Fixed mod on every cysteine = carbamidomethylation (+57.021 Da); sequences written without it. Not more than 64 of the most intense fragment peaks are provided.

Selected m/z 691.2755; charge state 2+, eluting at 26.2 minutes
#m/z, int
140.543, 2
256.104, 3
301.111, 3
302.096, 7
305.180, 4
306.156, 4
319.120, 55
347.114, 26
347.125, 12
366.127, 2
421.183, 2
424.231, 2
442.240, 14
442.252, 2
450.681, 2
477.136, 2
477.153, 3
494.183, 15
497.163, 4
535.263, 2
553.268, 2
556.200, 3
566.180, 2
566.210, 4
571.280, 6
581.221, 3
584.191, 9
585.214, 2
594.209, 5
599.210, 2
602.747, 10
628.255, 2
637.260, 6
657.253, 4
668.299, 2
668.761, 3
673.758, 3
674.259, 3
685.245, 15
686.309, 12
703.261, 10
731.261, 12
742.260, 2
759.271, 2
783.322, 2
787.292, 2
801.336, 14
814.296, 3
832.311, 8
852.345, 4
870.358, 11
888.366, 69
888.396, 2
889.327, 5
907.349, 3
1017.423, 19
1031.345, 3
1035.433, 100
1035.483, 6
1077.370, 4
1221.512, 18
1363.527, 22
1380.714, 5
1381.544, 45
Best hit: CWFSDDEHTGK
Confidence: 99%
Formula: C59H80N16O21S
Theoretical neutral mass: 1380.5405 Da
Mass error: -2.9 ppm
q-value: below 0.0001
Measured neutral mass: 1380.536 Da
Interpreted peaks: y3 at 305.18, y4 at 442.24, y5 at 571.28, y6 at 686.31, y7 at 801.34, y8 at 888.37, y9 at 1035.43, y10 at 1221.51, b2 at 347.11, b3 at 494.18, b4 at 581.22, b8 at 1077.37, y4-H2O at 424.23, y5-H2O at 553.27, y6-H2O at 668.30, y7-H2O at 783.32, y8-H2O at 870.36, y9-H2O at 1017.42, y10-NH3++ at 602.75, a2 at 319.12, prec at 1381.54, internal-WFS at 421.18, internal-DDEH at 497.16

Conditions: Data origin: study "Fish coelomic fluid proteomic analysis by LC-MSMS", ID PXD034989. Enzymatic digestion was performed using trypsin. Acquisition instrument: timsTOF Pro.